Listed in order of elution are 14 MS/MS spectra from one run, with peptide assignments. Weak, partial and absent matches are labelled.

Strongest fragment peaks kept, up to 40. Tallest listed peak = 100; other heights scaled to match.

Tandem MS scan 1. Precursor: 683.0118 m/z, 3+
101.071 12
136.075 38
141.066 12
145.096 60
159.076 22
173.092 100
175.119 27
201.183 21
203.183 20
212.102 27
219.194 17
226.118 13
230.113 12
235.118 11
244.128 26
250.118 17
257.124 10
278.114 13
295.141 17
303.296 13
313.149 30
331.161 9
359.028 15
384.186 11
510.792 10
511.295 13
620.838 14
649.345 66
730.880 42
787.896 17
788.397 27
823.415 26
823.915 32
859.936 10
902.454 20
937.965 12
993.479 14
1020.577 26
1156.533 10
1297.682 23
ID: no reliable match

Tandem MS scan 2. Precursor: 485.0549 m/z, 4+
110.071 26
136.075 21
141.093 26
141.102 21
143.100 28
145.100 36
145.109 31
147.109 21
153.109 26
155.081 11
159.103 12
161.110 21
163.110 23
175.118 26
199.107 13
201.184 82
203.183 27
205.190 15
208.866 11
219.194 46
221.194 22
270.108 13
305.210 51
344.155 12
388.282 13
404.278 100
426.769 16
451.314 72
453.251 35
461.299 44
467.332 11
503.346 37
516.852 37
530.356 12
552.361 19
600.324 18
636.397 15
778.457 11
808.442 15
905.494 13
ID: (itraq8)-VVPK(itraq8)PGDGQK(itraq8)
Confidence: 0.85
Modified residues: an iTRAQ 8-plex tag on the N-terminus, an iTRAQ 8-plex tag on K4 and an iTRAQ 8-plex tag on K10
Chemical formula: C66[13C]21H149N22[15N]3O23
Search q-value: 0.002
Identified fragments: y1 +K(itraq8) = 451.314; y3 +GQ = 636.397; y5 +GD = 808.442; y6 +P = 905.494; y6++ = 453.251; b1 +(itraq8)-V = 404.278; b2 +V = 503.346; b4++ +PK(itraq8) = 516.852; int(PGD) = 270.108; cleaved tag = 305.210

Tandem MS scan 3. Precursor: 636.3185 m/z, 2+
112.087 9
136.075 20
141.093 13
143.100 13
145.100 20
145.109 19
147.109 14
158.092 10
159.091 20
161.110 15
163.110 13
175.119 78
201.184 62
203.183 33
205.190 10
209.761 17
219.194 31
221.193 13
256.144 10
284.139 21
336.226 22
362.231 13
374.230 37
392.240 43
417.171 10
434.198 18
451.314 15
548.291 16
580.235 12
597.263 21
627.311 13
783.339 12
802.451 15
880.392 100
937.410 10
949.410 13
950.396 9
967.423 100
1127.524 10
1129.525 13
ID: (itraq8)-SPWYGSDR
Confidence: 0.90
Modified residues: an iTRAQ 8-plex tag on the N-terminus
Chemical formula: C50[13C]7H82N15[15N]O17
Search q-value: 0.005
Identified fragments: y1 +R = 175.119; y4 +GSD = 434.198; y5 +Y = 597.263; y6 +W = 783.339; y7 +P = 880.392; b1 +(itraq8)-S = 392.240; y1-NH3 = 158.092; y4-NH3 = 417.171; y5-NH3 = 580.235; p-H2O++ = 627.311; imm. R-NH3 = 112.087; imm. Y = 136.075; imm. W = 159.091

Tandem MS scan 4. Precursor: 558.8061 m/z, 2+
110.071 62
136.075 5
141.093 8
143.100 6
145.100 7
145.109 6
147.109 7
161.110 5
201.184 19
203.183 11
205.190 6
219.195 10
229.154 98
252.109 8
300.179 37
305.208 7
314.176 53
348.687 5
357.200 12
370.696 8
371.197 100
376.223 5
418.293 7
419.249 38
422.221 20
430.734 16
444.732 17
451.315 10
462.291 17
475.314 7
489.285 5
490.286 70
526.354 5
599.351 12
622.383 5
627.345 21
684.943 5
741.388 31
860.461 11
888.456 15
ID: no confident match

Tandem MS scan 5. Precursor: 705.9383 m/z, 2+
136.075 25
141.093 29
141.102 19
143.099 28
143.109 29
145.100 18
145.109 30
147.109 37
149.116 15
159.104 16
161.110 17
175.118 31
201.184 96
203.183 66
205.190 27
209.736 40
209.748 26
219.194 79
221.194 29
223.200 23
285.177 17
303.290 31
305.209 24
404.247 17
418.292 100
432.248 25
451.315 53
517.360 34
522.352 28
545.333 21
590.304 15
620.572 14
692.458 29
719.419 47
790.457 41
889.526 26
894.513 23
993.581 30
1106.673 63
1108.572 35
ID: (itraq8)-LVSDAVAK(itraq8)
Confidence: 0.95
Modified residues: an iTRAQ 8-plex tag on the N-terminus and an iTRAQ 8-plex tag on K8
Chemical formula: C49[13C]14H111N15[15N]2O18
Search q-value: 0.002
Identified fragments: y1 +K(itraq8) = 451.315; y2 +A = 522.352; y4 +AV = 692.458; y5++ +D = 404.247; y6 +S = 894.513; y7 +V = 993.581; b1 +(itraq8)-L = 418.292; b2 +V = 517.360; b4 +SD = 719.419; b5 +A = 790.457; b6 +V = 889.526; cleaved tag = 305.209

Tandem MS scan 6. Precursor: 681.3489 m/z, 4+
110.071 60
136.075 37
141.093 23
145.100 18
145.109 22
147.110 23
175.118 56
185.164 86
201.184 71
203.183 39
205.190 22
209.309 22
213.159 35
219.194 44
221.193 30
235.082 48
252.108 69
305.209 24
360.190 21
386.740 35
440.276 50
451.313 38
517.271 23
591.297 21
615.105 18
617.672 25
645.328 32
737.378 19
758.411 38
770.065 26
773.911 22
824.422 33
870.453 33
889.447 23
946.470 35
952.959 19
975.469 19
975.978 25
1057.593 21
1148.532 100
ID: unassigned

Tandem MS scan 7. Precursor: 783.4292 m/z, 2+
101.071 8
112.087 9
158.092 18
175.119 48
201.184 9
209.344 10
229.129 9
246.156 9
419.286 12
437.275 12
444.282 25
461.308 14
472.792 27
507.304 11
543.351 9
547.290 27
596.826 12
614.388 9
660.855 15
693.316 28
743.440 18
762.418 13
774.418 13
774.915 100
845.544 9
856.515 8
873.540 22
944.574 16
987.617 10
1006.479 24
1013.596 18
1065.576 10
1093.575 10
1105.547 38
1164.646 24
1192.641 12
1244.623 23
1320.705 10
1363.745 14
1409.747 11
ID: (itraq8)-RVSSASDELAAR
Confidence: 0.65
Identified fragments: y1 +R = 175.119; y2 +A = 246.156; y10 = 1006.479; y11 +V = 1105.547; b1 +(itraq8)-R = 461.308; b10 = 1320.705; b10++ = 660.855; y1-NH3 = 158.092; y2-NH3 = 229.129; b2-NH3 = 543.351; p-H2O++ = 774.418; p-NH3++ = 774.915; imm. R-NH3 = 112.087

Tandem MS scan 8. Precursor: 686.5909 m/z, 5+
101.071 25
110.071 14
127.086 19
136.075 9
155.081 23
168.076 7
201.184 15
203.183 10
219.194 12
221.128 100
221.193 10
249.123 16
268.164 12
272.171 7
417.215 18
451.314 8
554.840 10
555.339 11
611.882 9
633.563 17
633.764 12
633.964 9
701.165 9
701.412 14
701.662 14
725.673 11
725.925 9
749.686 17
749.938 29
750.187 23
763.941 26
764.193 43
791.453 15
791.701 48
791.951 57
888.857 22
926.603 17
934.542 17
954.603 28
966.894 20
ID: unknown

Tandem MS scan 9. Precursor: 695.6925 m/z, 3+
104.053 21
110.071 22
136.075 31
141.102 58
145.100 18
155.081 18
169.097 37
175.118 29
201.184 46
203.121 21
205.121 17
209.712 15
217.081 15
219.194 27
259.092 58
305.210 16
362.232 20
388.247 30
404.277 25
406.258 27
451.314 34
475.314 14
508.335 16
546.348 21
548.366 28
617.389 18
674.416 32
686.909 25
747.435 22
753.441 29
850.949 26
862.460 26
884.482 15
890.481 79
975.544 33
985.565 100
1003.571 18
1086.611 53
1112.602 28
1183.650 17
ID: unknown

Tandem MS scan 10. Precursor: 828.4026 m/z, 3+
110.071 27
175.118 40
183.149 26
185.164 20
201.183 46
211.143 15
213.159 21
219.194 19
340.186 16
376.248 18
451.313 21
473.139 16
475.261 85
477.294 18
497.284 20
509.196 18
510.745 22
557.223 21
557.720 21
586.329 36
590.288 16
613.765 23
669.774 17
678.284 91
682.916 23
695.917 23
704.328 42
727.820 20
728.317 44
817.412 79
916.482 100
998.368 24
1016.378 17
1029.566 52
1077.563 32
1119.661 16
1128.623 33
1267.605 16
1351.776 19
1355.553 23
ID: unknown

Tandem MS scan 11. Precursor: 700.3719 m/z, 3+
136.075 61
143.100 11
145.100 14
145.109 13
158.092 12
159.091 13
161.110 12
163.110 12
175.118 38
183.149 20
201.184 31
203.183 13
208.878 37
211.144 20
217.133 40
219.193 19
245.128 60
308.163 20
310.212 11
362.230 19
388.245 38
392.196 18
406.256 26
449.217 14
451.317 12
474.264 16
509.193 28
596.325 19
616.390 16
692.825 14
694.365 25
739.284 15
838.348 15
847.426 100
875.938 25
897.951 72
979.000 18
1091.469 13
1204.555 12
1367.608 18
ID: (itraq8)-TPLVYLNRVTEGC(mmts)GAR
Confidence: 0.90
Modified residues: an iTRAQ 8-plex tag on the N-terminus and methylthio (MMTS) blocking on C13
Chemical formula: C83[13C]7H151N26[15N]O26S2
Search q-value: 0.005
Identified fragments: y1 +R = 175.118; y5 = 509.193; y7 +TE = 739.284; y8 +V = 838.348; y12++ = 692.825; y15++ +PLV = 847.426; b1 +(itraq8)-T = 406.256; b3 +PL = 616.390; y1-NH3 = 158.092; y10-NH3 = 1091.469; y11-NH3 = 1204.555; y12-NH3 = 1367.608; p-H2O+++ = 694.365; int(PLV) = 310.212; imm. Y = 136.075

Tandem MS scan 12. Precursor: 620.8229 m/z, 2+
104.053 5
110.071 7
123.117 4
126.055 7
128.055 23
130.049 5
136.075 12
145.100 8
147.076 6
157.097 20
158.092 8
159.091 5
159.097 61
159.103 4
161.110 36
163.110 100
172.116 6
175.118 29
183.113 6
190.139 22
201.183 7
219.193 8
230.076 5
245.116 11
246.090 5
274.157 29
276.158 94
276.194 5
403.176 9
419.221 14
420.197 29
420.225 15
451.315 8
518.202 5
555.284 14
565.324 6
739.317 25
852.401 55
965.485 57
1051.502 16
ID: no reliable match

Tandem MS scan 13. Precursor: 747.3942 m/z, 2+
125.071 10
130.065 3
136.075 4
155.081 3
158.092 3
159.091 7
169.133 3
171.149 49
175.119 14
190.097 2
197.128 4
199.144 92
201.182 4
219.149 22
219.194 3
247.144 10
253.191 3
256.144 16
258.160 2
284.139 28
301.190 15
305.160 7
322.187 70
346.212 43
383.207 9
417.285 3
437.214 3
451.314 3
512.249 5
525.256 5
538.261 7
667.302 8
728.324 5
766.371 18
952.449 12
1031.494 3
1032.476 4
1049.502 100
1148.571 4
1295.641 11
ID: unidentified

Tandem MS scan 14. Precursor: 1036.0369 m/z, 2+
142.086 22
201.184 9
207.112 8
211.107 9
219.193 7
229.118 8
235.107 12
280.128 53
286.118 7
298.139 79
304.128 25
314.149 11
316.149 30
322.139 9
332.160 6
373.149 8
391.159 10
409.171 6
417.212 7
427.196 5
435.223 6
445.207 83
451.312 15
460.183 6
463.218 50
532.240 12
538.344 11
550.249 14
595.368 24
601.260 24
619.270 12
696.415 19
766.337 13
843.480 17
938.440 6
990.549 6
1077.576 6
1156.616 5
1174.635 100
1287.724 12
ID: none found

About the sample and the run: Sample source (organism): Triticum aestivum. The digest was prepared with trypsin. Which instrument? Q Exactive HF.